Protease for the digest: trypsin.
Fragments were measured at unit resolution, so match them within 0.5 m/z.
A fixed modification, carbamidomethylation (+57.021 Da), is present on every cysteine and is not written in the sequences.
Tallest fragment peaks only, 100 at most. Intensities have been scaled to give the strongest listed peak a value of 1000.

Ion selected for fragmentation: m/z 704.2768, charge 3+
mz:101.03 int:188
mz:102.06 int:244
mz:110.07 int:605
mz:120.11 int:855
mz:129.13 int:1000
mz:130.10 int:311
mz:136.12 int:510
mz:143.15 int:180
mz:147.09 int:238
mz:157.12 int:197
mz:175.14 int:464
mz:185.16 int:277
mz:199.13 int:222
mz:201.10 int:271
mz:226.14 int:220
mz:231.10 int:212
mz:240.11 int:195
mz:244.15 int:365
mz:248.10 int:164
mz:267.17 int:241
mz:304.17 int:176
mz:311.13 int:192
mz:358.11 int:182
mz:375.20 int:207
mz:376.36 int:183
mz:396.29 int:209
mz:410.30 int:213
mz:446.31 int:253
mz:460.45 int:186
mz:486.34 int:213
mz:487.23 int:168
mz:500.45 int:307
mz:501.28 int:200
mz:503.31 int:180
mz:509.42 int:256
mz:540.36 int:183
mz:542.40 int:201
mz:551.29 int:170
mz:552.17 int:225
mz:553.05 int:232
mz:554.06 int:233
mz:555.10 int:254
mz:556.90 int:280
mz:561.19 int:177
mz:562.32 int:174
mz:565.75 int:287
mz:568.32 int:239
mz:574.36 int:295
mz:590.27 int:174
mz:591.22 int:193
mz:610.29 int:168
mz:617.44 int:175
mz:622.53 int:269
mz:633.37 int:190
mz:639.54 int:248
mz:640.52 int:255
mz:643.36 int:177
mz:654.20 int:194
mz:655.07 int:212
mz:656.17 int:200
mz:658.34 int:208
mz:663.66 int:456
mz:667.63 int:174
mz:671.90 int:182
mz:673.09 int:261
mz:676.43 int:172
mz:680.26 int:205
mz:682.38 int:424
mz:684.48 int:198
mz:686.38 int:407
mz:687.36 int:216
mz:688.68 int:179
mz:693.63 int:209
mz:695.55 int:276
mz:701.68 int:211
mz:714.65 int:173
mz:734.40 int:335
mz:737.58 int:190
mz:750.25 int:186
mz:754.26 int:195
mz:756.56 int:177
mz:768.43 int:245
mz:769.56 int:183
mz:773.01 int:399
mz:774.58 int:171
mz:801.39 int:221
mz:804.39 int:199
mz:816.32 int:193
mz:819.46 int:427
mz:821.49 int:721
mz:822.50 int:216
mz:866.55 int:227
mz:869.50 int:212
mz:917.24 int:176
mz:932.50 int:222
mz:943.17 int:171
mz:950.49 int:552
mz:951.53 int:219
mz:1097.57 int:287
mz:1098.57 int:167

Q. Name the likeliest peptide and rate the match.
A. YM[+15.9949]EDMEQAFESCQAAER
Posterior probability: 98%
Next best: nothing close

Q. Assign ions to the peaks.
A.
175.14	y1
304.17	y2
375.20	y3
446.31	y4
574.36	y5
734.40	y6
821.49	y7
950.49	y8
1097.57	y9
311.13	b2
686.38	b5
804.39	y7-NH3
658.34	a5
120.11	imm F
136.12	imm Y
687.36	b5 iso1
822.50	y7 iso1
951.53	y8 iso1
1098.57	y9 iso1